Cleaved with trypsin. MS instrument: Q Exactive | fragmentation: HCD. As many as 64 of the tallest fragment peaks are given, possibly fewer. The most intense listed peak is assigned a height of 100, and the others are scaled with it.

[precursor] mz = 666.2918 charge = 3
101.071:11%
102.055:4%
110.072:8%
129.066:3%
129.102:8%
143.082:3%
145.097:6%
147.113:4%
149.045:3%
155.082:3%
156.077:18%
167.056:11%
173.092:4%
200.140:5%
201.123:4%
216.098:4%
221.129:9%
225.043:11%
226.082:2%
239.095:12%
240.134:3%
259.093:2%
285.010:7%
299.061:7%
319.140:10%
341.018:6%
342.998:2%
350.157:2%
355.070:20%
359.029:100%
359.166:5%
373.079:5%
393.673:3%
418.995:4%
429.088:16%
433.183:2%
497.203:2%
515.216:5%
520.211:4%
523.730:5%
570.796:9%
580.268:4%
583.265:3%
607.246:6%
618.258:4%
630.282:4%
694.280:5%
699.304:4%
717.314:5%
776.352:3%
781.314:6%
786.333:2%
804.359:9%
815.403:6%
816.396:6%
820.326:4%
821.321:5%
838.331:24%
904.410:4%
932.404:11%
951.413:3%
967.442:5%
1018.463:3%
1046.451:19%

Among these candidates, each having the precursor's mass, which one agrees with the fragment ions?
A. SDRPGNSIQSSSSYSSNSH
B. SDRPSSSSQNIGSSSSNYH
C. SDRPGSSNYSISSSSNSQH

Answer: B (SDRPSSSSQNIGSSSSNYH).

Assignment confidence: near certain, 99%
Peak identities: imm(Q) = 101.07, imm(H) = 110.07, y1 = 156.08, y2 = 319.14, b7-H2O^2 = 350.16, b3 = 359.17, b8-H2O^2 = 393.67, y3 = 433.18, b10-NH3^2 = 515.22, y4 = 520.21, b10^2 = 523.73, b11^2 = 580.27, y5 = 607.25, b6 = 630.28, y6 = 694.28, b7-H2O = 699.30, b7 = 717.31, a8 = 776.35, y7 = 781.31, b8-H2O = 786.33, b8 = 804.36, y8-H2O = 820.33, y8 = 838.33, a9 = 904.41, b9 = 932.40, y9 = 951.41, b10 = 1046.45